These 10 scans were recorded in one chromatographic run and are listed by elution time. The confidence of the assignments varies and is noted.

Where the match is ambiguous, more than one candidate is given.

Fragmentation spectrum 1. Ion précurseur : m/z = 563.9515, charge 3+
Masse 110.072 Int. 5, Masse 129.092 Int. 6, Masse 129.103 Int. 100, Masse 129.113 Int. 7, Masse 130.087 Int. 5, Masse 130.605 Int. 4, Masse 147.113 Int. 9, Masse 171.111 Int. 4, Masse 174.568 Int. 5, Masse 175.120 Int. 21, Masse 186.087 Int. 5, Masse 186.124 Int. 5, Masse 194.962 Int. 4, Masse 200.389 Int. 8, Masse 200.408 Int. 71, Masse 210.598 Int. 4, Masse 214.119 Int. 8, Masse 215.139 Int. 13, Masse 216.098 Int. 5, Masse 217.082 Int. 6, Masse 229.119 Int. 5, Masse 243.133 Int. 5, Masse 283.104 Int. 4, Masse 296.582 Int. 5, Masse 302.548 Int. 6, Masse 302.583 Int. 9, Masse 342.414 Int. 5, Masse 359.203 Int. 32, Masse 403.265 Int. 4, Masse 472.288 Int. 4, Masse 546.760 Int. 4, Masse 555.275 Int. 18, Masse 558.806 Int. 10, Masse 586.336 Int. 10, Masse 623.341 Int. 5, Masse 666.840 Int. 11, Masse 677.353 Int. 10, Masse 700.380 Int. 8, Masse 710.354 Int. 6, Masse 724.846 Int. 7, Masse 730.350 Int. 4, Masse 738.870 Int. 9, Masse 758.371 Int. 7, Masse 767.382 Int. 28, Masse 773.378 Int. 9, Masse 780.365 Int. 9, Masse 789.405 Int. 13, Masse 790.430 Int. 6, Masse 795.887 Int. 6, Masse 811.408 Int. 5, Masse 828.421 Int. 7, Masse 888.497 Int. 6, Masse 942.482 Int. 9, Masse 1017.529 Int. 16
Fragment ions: 175.120: y1, 888.497: y7, 1017.529: y8, 558.806: y9++, 666.840: y11++, 710.354: y12++, 738.870: y13++, 767.382: y14++, 214.119: b2, 758.371: b14++, 730.350: y13-NH3++, 129.103: a1, 186.124: a2, 129.113: imm(R)
Best candidate: [Carbamidomethyl]-VGGSSEVEVNEKKDR
ID confidence: leaning, 70%
Close rivals: none

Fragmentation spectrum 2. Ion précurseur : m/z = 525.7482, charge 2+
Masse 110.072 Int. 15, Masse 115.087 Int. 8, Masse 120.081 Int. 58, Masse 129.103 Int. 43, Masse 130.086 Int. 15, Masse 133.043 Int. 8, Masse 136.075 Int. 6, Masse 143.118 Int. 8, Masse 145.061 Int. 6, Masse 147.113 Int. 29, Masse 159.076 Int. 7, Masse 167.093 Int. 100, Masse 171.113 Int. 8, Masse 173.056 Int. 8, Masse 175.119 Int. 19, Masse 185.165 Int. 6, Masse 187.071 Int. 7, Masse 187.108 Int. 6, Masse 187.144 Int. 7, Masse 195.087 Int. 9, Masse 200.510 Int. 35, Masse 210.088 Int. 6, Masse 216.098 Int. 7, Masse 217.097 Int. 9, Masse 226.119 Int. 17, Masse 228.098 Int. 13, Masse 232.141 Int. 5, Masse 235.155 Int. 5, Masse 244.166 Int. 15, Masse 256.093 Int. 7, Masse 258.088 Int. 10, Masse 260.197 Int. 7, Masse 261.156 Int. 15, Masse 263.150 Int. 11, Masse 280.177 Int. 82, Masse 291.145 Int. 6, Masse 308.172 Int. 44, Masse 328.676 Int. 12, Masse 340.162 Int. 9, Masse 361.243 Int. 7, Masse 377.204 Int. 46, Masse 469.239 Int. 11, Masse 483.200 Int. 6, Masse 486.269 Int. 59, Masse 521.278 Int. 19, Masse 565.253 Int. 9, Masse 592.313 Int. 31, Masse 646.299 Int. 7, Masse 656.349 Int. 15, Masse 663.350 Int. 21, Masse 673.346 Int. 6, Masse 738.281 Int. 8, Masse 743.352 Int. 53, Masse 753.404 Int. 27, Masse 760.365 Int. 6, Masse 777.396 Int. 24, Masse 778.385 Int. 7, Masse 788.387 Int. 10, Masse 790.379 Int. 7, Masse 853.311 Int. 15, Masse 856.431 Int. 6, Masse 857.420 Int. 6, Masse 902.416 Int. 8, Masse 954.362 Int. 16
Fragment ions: 147.113: y1, 244.166: y2, 673.346: y6, 788.387: y7, 902.416: y8, 129.103: y1-H2O, 130.086: y1-NH3, 120.081: imm(F)
Best candidate: FNDTEQAPK with an M+1 precursor
ID confidence: leaning, 75%
Close rivals: none

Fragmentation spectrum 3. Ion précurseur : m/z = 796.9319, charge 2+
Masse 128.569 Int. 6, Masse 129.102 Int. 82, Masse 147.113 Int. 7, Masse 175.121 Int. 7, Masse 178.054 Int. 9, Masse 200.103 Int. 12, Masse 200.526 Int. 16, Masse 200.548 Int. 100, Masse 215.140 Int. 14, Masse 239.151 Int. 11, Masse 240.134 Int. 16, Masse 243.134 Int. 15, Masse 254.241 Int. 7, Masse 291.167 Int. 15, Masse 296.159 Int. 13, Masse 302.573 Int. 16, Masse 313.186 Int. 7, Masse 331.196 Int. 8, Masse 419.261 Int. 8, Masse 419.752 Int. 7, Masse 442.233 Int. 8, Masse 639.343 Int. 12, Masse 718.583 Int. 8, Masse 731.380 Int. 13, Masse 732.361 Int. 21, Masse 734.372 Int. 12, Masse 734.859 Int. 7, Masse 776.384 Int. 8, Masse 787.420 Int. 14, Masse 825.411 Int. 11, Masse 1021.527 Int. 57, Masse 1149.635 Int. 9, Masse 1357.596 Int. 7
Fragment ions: 147.113: y1, 291.167: y3, 419.261: y4, 639.343: y6, 825.411: y8, 1021.527: y10, 1149.635: y11, 243.134: b2, 442.233: b4, 129.102: y1-H2O, 296.159: b3-H2O, 215.140: a2, 787.420: prec-NH3++, 313.186: LAQ internal
Best candidate: ELAQKPVGEGYKGSK with an M+2 precursor
ID confidence: confident, 99%
Close rivals: none
Theoretical neutral mass: 1589.8413 Da | Bonds covered: 8 of 14

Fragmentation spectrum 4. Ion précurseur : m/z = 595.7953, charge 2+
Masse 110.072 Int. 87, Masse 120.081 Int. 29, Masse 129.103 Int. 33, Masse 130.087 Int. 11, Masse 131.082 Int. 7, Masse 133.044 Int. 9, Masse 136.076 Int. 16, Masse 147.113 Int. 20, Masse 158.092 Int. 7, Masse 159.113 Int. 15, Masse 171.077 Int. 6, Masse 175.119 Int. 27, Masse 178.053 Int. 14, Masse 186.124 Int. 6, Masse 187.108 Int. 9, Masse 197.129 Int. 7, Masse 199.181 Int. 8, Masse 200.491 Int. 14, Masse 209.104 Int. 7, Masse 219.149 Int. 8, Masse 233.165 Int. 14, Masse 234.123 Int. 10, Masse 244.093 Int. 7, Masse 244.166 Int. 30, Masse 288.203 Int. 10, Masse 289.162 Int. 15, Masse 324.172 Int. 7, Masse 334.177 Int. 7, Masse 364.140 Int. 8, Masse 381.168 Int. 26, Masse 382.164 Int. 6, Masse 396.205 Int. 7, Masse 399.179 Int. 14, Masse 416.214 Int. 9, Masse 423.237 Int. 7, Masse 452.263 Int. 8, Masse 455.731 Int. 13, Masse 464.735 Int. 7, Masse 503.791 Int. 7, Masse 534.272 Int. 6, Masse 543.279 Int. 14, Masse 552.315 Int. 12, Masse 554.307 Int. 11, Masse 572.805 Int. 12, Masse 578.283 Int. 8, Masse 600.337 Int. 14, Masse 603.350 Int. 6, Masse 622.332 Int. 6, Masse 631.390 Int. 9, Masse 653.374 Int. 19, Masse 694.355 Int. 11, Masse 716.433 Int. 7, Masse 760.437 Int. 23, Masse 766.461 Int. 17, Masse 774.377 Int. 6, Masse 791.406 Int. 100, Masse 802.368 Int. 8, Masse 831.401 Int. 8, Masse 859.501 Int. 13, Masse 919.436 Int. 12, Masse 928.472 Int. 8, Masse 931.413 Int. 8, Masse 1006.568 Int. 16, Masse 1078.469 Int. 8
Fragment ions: 175.119: y1, 289.162: y2, 694.355: y5, 791.406: y6, 396.205: y6++, 928.472: y7, 464.735: y7++, 399.179: b3, 158.092: y1-NH3, 774.377: y6-NH3, 455.731: y7-H2O++, 381.168: b3-H2O, 234.123: a2, 244.093: EN internal, 110.072: imm(H), 120.081: imm(F), 136.076: imm(Y)
Best candidate: NFHPYIENR with an M+1 precursor
ID confidence: confident, 98%
Close rivals: none
Theoretical neutral mass: 1188.5676 Da | Bonds covered: 5 of 8

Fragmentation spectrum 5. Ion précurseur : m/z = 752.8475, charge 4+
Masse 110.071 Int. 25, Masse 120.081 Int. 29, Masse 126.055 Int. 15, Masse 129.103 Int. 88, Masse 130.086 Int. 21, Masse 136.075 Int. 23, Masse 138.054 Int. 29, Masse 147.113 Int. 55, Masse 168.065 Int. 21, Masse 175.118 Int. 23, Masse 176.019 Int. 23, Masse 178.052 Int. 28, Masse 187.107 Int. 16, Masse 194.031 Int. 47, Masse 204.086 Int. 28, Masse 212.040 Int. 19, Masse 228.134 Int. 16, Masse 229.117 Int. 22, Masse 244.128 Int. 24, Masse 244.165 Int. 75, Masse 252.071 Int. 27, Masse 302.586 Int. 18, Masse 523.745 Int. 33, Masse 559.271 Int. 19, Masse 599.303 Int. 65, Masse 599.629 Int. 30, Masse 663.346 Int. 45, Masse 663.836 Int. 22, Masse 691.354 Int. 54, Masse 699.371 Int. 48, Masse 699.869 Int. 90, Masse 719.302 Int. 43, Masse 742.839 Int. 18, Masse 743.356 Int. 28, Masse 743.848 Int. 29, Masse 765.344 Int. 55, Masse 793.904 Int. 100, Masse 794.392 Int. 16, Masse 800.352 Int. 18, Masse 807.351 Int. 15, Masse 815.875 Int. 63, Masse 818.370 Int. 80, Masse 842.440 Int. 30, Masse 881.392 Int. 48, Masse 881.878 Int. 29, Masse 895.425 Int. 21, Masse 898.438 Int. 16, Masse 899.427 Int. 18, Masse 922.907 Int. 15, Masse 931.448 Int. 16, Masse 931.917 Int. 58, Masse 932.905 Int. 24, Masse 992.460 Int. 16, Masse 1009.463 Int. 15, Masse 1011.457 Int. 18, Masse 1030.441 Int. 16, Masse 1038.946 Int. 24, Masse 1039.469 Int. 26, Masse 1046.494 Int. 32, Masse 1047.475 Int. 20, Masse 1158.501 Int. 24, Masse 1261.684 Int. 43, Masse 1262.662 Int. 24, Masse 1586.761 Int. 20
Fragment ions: 147.113: y1, 992.460: y8, 765.344: y13++, 815.875: y14++, 881.392: y15++, 931.917: y16++, 1038.946: y18++, 719.302: b6, 818.370: b7, 931.448: b8, 1046.494: b9, 523.745: b9++, 129.103: y1-H2O, 130.086: y1-NH3, 807.351: y14-NH3++, 922.907: y16-H2O++, 1030.441: y18-NH3++, 800.352: b7-H2O, 110.071: imm(H)
Best candidate: C[Carbamidomethyl]VKDDTVIDVTMTGQQSHEQEQGHHK with an M+1 precursor
ID confidence: fairly confident, 90%
Close rivals: none
Theoretical neutral mass: 3006.3560 Da | Bonds covered: 10 of 25

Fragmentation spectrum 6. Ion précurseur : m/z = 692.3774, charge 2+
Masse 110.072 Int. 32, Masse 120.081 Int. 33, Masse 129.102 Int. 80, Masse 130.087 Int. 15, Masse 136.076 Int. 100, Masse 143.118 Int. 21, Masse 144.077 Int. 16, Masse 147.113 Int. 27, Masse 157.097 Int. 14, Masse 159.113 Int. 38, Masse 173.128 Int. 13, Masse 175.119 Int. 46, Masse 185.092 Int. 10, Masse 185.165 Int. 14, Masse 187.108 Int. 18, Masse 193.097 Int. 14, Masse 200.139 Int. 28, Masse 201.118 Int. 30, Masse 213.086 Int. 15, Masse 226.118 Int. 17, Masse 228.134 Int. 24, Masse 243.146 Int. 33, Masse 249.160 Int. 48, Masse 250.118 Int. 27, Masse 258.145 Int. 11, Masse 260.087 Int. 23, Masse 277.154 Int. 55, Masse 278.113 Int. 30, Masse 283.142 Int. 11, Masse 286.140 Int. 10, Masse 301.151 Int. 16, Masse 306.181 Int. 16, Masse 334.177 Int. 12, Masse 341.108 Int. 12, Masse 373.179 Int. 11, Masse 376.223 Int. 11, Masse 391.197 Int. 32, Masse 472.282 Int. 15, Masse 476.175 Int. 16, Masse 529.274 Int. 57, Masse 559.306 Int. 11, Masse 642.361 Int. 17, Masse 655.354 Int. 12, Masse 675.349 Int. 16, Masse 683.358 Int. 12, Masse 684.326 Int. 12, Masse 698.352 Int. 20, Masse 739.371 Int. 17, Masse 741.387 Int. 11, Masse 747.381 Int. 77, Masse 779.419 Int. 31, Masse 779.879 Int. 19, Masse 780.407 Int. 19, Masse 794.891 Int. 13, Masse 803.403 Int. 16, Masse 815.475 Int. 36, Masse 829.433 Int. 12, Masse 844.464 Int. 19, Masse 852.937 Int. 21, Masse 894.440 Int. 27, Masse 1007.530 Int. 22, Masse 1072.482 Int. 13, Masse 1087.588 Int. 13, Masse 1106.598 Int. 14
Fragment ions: 175.119: y1, 529.274: y4, 642.361: y5, 779.419: y6, 894.440: y7, 1007.530: y8, 1106.598: y9, 277.154: b2, 376.223: b3, 741.387: b6, 249.160: a2, 683.358: prec-NH3++, 110.072: imm(H), 136.076: imm(Y)
Best candidate: YLVLDHIPQER with an M+1 precursor
ID confidence: confident, 99%
Close rivals: none
Theoretical neutral mass: 1381.7354 Da | Bonds covered: 7 of 10

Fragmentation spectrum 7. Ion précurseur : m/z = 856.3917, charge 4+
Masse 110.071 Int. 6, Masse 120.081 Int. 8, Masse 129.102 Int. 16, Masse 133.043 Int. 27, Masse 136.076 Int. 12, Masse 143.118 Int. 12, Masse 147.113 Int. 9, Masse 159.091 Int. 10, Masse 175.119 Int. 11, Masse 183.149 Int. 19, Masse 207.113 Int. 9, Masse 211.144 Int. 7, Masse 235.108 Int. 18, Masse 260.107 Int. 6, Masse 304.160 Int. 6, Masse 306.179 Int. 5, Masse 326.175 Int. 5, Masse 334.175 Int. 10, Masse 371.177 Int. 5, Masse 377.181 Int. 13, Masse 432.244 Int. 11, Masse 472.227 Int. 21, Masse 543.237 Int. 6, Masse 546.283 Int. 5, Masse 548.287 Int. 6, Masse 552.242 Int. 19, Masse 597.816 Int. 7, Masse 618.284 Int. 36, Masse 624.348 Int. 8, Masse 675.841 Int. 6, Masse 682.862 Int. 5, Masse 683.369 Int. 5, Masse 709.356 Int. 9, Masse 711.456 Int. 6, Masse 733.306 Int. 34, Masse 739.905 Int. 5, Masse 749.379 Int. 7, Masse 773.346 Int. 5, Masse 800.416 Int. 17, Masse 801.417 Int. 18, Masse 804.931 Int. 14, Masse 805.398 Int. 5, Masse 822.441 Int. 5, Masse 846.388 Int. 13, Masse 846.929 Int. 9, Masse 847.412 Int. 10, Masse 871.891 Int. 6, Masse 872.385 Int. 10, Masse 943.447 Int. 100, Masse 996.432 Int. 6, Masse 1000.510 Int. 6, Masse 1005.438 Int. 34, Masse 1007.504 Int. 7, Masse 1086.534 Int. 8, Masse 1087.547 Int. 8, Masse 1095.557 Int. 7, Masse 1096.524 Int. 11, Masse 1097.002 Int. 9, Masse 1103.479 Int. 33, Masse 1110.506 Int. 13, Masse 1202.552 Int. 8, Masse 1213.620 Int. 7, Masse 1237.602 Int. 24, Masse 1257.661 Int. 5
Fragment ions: 175.119: y1, 304.160: y2, 618.284: y5, 733.306: y6, 846.388: y7, 943.447: y8, 472.227: y8++, 1103.479: y9, 552.242: y9++, 1202.552: y10, 235.108: b2, 334.175: b3, 1005.438: b20++, 1110.506: b22++, 543.237: y9-H2O++, 996.432: b20-H2O++, 207.113: a2, 306.179: a3, 183.149: PL-CO internal, 211.144: PL internal, 260.107: VC[Carbamidomethyl] internal, 371.177: C[Carbamidomethyl]PI internal, 120.081: imm(F), 133.043: imm(C(cam))
Best candidate: SFVC[Carbamidomethyl]AGGEKDKDVC[Carbamidomethyl]IGDGGGPLVC[Carbamidomethyl]PIDGQEER with an M+1 precursor
ID confidence: fairly confident, 90%
Close rivals: none
Theoretical neutral mass: 3420.5384 Da | Bonds covered: 11 of 31

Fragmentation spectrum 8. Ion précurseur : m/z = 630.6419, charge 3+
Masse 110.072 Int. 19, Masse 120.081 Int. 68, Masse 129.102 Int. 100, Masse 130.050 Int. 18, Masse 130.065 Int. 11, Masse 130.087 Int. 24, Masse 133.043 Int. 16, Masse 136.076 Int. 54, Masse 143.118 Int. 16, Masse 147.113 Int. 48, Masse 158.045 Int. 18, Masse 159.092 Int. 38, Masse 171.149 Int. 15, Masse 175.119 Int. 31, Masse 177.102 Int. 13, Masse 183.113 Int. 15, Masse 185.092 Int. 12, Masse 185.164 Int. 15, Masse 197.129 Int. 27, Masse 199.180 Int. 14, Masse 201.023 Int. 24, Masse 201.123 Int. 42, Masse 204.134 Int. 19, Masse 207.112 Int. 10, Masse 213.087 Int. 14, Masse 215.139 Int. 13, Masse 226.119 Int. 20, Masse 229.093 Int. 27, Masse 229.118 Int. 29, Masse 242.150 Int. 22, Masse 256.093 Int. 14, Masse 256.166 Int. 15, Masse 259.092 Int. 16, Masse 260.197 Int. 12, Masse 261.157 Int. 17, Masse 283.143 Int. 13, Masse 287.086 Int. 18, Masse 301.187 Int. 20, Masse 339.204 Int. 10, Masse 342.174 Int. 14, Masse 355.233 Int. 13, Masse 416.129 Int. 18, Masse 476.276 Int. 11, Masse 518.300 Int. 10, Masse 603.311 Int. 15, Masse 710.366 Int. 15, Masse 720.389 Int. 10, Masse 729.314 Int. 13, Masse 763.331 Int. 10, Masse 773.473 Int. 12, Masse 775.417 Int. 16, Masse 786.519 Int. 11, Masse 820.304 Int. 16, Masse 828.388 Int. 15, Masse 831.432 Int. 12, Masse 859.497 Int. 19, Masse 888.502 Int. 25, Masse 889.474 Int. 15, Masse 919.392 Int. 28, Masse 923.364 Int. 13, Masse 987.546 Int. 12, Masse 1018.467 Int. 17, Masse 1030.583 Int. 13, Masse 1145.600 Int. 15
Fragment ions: 147.113: y1, 204.134: y2, 603.311: y7, 763.331: y8, 923.364: y9, 229.093: b2, 342.174: b3, 129.102: y1-H2O, 130.087: y1-NH3, 133.043: imm(C(cam))
Best candidate: NNLPGAIATLC[Carbamidomethyl]C[Carbamidomethyl]GGADVGK with an M+2 precursor
ID confidence: fairly confident, 90%
Close rivals: none
Theoretical neutral mass: 1886.8979 Da | Bonds covered: 7 of 18

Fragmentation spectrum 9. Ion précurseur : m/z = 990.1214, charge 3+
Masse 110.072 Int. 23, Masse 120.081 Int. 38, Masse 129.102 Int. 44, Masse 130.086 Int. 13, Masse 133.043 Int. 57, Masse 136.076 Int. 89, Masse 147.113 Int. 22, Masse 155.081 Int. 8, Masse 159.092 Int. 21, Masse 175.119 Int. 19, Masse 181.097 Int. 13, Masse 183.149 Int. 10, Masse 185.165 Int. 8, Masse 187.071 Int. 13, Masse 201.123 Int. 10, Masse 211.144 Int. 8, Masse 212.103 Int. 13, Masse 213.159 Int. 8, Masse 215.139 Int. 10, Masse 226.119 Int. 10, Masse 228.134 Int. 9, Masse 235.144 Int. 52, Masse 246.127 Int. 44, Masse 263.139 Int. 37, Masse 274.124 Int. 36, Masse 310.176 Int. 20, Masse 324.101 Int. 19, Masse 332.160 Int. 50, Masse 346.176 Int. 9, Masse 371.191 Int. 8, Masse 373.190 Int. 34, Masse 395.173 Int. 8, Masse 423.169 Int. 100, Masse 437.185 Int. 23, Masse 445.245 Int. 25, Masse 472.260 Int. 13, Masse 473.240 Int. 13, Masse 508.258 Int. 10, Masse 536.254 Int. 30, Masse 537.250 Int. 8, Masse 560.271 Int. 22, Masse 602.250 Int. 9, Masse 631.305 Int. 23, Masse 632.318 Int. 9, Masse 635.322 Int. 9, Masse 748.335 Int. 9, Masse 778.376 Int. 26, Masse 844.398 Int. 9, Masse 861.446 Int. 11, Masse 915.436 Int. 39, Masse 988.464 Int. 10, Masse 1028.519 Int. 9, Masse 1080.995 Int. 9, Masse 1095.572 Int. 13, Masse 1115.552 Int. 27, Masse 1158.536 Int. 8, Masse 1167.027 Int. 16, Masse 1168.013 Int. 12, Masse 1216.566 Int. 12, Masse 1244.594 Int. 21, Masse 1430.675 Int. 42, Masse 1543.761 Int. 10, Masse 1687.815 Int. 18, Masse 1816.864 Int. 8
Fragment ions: 147.113: y1, 310.176: y2, 473.240: y3, 560.271: y4, 631.305: y5, 778.376: y6, 915.436: y7, 1028.519: y8, 1115.552: y9, 1244.594: y10, 1430.675: y11, 1543.761: y12, 1687.815: y14, 1816.864: y15, 1080.995: y19++, 1167.027: y21++, 1216.566: y22++, 263.139: b2, 423.169: b3, 536.254: b4, 635.322: b5, 129.102: y1-H2O, 130.086: y1-NH3, 235.144: a2, 395.173: a3, 508.258: a4, 185.165: LV-CO internal, 187.071: GE internal, 201.123: SI internal, 213.159: LV internal, 246.127: C[Carbamidomethyl]L-CO internal, 274.124: C[Carbamidomethyl]L internal, 324.101: YC[Carbamidomethyl] internal, 373.190: C[Carbamidomethyl]LV internal, 437.185: YC[Carbamidomethyl]L internal, 110.072: imm(H), 120.081: imm(F), 133.043: imm(C(cam)), 136.076: imm(Y), 159.092: imm(W)
Best candidate: VYC[Carbamidomethyl]LVGDGESAEGSIWESIHFASYYK with an M+1 precursor
ID confidence: confident, 99%
Close rivals: none
Theoretical neutral mass: 2966.3433 Da | Bonds covered: 19 of 25

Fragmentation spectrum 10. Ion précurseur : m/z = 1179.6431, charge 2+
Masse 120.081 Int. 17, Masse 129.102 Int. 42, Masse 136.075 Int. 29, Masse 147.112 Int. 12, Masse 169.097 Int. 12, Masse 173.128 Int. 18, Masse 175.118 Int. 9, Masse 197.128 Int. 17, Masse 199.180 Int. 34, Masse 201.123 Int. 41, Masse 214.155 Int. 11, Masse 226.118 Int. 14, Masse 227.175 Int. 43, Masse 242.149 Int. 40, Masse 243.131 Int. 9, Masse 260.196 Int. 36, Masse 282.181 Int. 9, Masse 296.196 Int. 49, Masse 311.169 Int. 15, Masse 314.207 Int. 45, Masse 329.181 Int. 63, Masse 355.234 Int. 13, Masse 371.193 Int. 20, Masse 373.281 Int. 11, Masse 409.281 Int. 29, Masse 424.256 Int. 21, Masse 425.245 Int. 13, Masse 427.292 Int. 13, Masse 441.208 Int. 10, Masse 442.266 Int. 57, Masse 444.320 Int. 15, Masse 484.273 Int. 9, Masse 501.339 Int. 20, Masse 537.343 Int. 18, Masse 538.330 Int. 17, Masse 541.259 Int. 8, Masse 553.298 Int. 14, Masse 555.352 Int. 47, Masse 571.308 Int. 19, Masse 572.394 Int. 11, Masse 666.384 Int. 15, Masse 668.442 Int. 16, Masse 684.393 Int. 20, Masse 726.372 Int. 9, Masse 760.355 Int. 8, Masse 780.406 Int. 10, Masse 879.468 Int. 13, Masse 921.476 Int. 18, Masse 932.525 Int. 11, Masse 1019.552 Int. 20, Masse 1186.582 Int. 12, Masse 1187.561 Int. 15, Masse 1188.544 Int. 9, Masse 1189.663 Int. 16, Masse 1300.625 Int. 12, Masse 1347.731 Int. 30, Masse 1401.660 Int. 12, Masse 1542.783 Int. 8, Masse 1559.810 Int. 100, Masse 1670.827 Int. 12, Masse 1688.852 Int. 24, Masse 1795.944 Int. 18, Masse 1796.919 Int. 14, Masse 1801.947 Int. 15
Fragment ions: 260.196: y2, 373.281: y3, 444.320: y4, 501.339: y5, 932.525: y9, 1019.552: y10, 1189.663: y12, 1347.731: y14, 1559.810: y16, 780.406: y16++, 1688.852: y17, 1801.947: y18, 227.175: b2, 314.207: b3, 427.292: b4, 555.352: b5, 668.442: b6, 1542.783: y16-NH3, 1670.827: y17-H2O, 296.196: b3-H2O, 409.281: b4-H2O, 537.343: b5-H2O, 538.330: b5-NH3, 199.180: a2, 173.128: IS-CO internal, 201.123: IS internal, 214.155: LQ-CO internal, 242.149: LQ internal, 311.169: SLQ-H2O internal, 329.181: SLQ internal, 355.234: LQI internal, 371.193: QIE internal, 442.266: ISLQ internal, 484.273: LQIE internal, 541.259: PDGTGL internal
Best candidate: IISLQIEPDGTGLSC[Carbamidomethyl]SLAGAIKL with an M+2 precursor
ID confidence: confident, 99%
Close rivals: none
Theoretical neutral mass: 2355.2719 Da | Bonds covered: 14 of 22

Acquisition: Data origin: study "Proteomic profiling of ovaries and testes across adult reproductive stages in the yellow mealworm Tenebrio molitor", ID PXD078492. Species: Tenebrio molitor. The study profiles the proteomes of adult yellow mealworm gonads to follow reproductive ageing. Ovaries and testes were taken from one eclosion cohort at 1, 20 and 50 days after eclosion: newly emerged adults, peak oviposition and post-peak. Experimental condition: material: ovary; time: 1 days post-eclosion. The protease here was trypsin. Mass spectrometer: Q Exactive HF. Fragmentation method: HCD.